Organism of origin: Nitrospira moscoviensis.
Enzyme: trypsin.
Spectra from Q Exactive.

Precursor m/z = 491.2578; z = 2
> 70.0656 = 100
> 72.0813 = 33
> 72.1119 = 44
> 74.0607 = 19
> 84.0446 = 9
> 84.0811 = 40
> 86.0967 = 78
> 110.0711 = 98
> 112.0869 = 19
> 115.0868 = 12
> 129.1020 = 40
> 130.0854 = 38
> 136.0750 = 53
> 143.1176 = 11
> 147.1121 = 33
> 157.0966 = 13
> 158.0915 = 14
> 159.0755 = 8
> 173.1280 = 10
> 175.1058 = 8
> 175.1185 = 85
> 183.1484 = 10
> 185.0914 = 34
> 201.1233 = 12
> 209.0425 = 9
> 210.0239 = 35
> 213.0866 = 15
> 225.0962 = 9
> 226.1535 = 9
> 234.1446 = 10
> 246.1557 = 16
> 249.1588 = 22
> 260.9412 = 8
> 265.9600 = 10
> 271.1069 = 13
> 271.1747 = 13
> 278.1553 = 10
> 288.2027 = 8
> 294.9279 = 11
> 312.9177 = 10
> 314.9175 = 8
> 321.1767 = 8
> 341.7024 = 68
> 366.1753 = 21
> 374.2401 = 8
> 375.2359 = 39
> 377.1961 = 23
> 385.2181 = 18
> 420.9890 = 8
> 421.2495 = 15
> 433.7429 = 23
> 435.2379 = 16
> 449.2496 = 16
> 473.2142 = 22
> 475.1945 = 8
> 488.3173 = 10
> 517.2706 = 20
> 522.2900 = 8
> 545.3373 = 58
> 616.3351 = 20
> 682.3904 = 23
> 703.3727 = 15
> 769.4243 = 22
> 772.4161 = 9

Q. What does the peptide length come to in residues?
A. Residues: 9.

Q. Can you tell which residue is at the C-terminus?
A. That is arginine (R).

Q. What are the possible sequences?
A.
1. DPSHGLTVR (prob. 99%)

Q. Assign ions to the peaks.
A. 70.0656 immonium P, 72.0813 immonium V, 74.0607 immonium T, 86.0967 immonium L/I, 110.0711 immonium H, 112.0869 immonium R-NH3, 158.0915 y1-NH3, 173.1280 internal TV-CO, 175.1185 y1, 185.0914 a2, 201.1233 internal TV, 213.0866 b2, 225.0962 internal SH, 341.7024 y6^2, 375.2359 y3, 385.2181 y7^2, 433.7429 y8^2, 488.3173 y4, 545.3373 y5, 682.3904 y6, 769.4243 y7

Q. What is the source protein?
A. VWFA domain-containing protein (NITMOv2_4068, A0A0K2GIM2), residues 513 to 521.

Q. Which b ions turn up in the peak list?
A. b2.

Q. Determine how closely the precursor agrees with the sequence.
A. The error is -2.9 ppm, given a calculated m/z of 491.2592.